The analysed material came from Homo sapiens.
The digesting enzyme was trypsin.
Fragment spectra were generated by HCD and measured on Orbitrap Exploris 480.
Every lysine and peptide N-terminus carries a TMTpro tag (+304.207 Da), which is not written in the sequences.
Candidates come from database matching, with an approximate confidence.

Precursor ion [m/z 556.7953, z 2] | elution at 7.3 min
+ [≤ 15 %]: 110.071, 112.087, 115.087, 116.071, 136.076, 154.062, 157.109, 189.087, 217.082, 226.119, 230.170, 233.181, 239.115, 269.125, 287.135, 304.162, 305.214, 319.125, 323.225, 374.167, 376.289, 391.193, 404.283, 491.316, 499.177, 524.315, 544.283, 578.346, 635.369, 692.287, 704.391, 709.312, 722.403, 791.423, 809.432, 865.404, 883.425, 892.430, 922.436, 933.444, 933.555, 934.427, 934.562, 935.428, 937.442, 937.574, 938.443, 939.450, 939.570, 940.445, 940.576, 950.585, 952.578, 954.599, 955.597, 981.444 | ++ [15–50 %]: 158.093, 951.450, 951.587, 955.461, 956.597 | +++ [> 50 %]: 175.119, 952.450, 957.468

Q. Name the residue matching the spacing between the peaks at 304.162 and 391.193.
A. Gap of 87.031 observed, consistent with residue mass 87.032 for serine (S).

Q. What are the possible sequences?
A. VSSGSSER
Reliability: 0.99

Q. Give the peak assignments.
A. {"112.087": "imm R-17", "157.109": "y_1-18", "158.093": "y_1-17", "175.119": "y_1", "287.135": "y_2-17", "304.162": "y_2", "305.214": "tag ion", "319.125": "SSGS internal", "374.167": "y_3-17", "376.289": "a_1", "391.193": "y_3", "404.283": "b_1", "491.316": "b_2", "578.346": "b_3", "635.369": "b_4", "692.287": "y_7-17", "704.391": "b_5-18", "709.312": "y_7", "722.403": "b_5", "791.423": "b_6-18", "809.432": "b_6"}

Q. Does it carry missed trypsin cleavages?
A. None were missed.

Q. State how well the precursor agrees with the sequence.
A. -3.0 ppm, based on a calculated m/z of 556.7970.